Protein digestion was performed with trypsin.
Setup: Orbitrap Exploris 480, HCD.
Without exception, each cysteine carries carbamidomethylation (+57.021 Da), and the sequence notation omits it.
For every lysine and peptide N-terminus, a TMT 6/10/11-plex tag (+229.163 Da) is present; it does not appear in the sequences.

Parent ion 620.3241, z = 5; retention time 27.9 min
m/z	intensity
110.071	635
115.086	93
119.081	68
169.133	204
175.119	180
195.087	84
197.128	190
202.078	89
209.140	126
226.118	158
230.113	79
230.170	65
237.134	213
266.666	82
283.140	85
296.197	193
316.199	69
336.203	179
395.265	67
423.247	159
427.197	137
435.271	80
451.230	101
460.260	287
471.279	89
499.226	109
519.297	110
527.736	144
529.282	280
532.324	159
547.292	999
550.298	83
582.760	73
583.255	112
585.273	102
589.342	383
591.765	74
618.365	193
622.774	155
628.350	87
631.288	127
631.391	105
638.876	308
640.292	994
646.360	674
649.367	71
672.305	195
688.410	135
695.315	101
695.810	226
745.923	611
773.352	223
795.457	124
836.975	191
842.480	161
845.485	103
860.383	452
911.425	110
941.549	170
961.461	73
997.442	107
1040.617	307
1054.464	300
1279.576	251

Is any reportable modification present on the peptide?
Modifications to report: none.

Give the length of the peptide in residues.
Peptide length = 27 residues.

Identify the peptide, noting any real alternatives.
TESVPVVVHVVDVTQPQGHSTSGSHER, secure

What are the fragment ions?
110.071 (imm(H)), 169.133 (internal VP-CO), 175.119 (y1), 195.087 (internal GH), 197.128 (internal VP), 209.140 (internal VH-CO), 226.118 (internal QP), 230.113 (internal TQ), 230.170 (whole tag), 237.134 (internal VH), 283.140 (internal PQG), 296.197 (internal VPV), 336.203 (internal VVH), 395.265 (internal VPVV), 427.197 (y12^3), 435.271 (internal VVVH), 451.230 (internal HVVD), 460.260 (b2), 499.226 (y9^2), 519.297 (a3), 527.736 (y10^2), 529.282 (b3-H2O), 532.324 (internal PVVVH), 547.292 (b3), 582.760 (y11-H2O^2), 583.255 (y11-NH3^2), 585.273 (y5), 589.342 (b9^2), 591.765 (y11^2), 618.365 (a4), 628.350 (b4-H2O), 631.288 (y12-H2O^2), 631.391 (internal PVVVHV), 638.876 (b10^2), 640.292 (y12^2), 646.360 (b4), 672.305 (y6), 688.410 (b11^2), 695.315 (y13-H2O^2), 695.810 (y13-NH3^2), 745.923 (b12^2), 773.352 (y7), 795.457 (b13^2), 836.975 (b14-H2O^2), 842.480 (b6), 860.383 (y8), 911.425 (y17^2), 941.549 (b7), 997.442 (y9), 1040.617 (b8), 1054.464 (y10), 1279.576 (y12)

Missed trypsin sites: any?
The peptide contains none.

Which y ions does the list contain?
y1, y5, y6, y7, y8, y9, y10, y11, y12 and y17.